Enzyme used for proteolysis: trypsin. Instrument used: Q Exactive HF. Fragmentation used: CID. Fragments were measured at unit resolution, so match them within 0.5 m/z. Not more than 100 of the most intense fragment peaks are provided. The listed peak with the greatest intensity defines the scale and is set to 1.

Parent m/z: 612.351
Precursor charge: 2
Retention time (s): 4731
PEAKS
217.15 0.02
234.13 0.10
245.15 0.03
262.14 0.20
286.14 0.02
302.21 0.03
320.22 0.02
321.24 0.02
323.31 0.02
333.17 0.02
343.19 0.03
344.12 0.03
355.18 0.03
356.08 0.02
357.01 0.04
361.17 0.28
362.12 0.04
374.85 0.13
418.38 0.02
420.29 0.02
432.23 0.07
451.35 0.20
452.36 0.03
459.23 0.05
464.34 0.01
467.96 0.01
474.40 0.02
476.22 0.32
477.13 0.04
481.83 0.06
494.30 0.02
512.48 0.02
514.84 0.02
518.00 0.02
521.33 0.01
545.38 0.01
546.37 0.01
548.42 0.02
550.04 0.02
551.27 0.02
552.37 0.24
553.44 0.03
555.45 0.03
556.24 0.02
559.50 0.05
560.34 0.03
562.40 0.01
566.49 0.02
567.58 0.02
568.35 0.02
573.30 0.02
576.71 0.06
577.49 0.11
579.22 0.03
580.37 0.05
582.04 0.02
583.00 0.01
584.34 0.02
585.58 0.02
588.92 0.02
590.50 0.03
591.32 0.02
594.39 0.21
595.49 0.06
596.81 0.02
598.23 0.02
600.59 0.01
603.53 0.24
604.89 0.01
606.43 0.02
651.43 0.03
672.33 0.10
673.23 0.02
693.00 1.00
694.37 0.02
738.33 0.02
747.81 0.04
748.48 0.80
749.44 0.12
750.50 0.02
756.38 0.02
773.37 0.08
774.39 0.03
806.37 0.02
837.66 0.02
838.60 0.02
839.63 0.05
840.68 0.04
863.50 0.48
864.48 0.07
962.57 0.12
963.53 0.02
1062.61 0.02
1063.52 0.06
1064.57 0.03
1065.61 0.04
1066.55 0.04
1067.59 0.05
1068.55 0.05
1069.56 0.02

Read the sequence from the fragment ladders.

A precursor at m/z 612.351 with charge 2+ means a neutral mass of 1222.687 Da.

Stepping through the y ions from the C-terminus, beginning from water plus a proton (19.018):
y1 451.35: +432.33 = K(+304.21)
y2 552.37: +101.02 = T
y3 651.43: +99.06 = V
y4 748.48: +97.05 = P
y5 863.50: +115.02 = D
y6 962.57: +99.07 = V
Difference between MH+ and the last y ion: 261.12 = a gap that may be C(+57.02) + T, or F + N, or M(+15.99) + N (this step gives no order)

b series, N-terminal end first, starting from the mass of a proton (1.007):
b2 262.14: +261.13 = a gap that may be C(+57.02) + T, or F + N, or M(+15.99) + N (this step gives no order)
b3 361.17: +99.03 = V
b4 476.22: +115.05 = D
b5 573.30: +97.08 = P
b6 672.33: +99.03 = V
b7 773.37: +101.04 = T
Interval from the last b ion to the full peptide (MH+ less H2O): 432.31 = K(+304.21)

From these steps alone: [261.13 Da]VDPVTK[TMTpro].

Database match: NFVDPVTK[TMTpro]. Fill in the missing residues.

NF weighs 261.111, for the gap of 261.13.
The peptide's calculated mass is 1222.688 Da.

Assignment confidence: very strong
Explained peaks:
* 451.35 = y1+
* 552.37 = y2+
* 651.43 = y3+
* 748.48 = y4+
* 374.85 = y4++
* 863.50 = y5+
* 432.23 = y5++
* 962.57 = y6+
* 481.83 = y6++
* 262.14 = b2+
* 361.17 = b3+
* 476.22 = b4+
* 573.30 = b5+
* 672.33 = b6+
* 773.37 = b7+
* 245.15 = b2-NH3+
* 343.19 = b3-H2O+
* 344.12 = b3-NH3+
* 459.23 = b4-NH3+
* 756.38 = b7-NH3+
* 234.13 = a2+
* 333.17 = a3+
* 603.53 = precursor-H2O++
* 362.12 = b3+ M+1
* 452.36 = y1+ M+1
* 477.13 = b4+ M+1
* 553.44 = y2+ M+1
* 673.23 = b6+ M+1
* 749.44 = y4+ M+1
* 774.39 = b7+ M+1
* 864.48 = y5+ M+1
* 963.53 = y6+ M+1